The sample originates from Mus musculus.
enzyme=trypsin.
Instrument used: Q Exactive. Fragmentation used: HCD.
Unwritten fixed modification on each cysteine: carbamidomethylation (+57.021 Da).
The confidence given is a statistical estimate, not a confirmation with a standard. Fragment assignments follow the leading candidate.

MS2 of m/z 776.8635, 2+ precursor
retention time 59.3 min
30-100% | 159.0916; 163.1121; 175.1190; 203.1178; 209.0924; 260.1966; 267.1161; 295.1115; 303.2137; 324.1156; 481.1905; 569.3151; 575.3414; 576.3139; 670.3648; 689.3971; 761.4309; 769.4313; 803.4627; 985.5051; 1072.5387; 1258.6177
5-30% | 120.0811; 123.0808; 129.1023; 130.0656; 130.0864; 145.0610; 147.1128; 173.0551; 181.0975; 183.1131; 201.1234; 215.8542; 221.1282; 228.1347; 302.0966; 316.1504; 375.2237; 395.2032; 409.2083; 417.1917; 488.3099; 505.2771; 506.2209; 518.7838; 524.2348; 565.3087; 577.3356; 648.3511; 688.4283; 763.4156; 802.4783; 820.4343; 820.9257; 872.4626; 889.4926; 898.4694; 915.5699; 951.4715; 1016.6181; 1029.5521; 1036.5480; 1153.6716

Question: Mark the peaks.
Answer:
y1 +R 175.1190
y5 569.3151
y6 +T 670.3648
y7 +V 769.4313
y8 +E 898.4694
y9 +S 985.5051
y10 +S 1072.5387
y11 +W 1258.6177
b2 +M(ox)F 295.1115
b3 +W 481.1905
b3-CH4SO 417.1917
a2 267.1161
int. SEV 316.1504
int. GSLH 395.2032
F immonium 120.0811
W immonium 159.0916

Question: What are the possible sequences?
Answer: {"M(ox)FWSSEVTGSLHR": "99%"}

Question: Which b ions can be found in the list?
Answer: b2 and b3.